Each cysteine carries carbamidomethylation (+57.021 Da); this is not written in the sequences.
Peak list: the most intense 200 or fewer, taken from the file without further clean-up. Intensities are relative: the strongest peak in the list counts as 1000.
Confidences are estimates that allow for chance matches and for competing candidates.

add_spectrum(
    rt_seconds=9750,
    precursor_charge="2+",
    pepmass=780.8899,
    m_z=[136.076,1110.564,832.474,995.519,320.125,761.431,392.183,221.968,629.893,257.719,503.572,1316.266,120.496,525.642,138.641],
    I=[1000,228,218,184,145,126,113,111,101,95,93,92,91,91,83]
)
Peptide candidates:
1) SSYLDYAMSVIVGR, probability 0.90
Mods: none
Formula: C69H109N17O22S
Monoisotopic mass: 1559.7654 Da
Precursor error: -0.1 ppm
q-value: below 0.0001
Protein: DNA gyrase subunit A (gyrA, B4EZ29)
Order taken from the database: S1-L4, M8-R14
Fragment assignments: y7 (761.43), y8 (832.47), y9 (995.52), y10 (1110.56), b3-18 (320.13), internal-YLD (392.18), imm(Y) (136.08)

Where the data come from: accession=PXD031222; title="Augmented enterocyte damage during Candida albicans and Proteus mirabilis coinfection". The study covers Candida albicans and Proteus mirabilis HI4320. Recorded for this sample: strain: HI4320; medium: KBM cell culture medium; treatment: none (unconditioned medium); time: 5 h. The protease used was trypsin. Which instrument? Q Exactive HF.